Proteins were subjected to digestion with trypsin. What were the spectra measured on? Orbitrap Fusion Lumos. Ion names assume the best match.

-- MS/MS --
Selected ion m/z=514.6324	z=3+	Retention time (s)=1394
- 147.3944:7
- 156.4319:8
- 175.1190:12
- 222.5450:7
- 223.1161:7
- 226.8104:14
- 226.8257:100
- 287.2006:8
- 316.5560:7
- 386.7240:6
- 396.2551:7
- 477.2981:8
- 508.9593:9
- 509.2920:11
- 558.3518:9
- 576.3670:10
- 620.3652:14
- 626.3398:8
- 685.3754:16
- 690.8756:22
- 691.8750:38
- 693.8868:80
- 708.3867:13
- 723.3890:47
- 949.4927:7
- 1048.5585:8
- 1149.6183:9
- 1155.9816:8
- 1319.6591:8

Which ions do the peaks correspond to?
| m/z | ion |
|---|---|
| 175.1190 | y1 +R |
| 626.3398 | y5 |
| 723.3890 | y6 +P |
| 477.2981 | b2 +[+304.2071]-AT |
| 576.3670 | b3 +V |
| 620.3652 | b9++ |
| 949.4927 | y8-NH3 |
| 1048.5585 | y9-NH3 |
| 1149.6183 | y10-NH3 |
| 558.3518 | b3-H2O |
| 508.9593 | parent-NH3+++ |
| 509.2920 | parent-NH3+++ isotope |

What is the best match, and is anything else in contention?
[+304.2071]-ATVSRPVSHQR
Confidence: very high

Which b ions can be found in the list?
b2, b3 and b9.

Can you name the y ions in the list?
y1, y5 and y6.

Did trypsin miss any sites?
Missed cleavages: none.

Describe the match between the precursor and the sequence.
With a calculated m/z of 514.6326, the error comes to -0.3 ppm.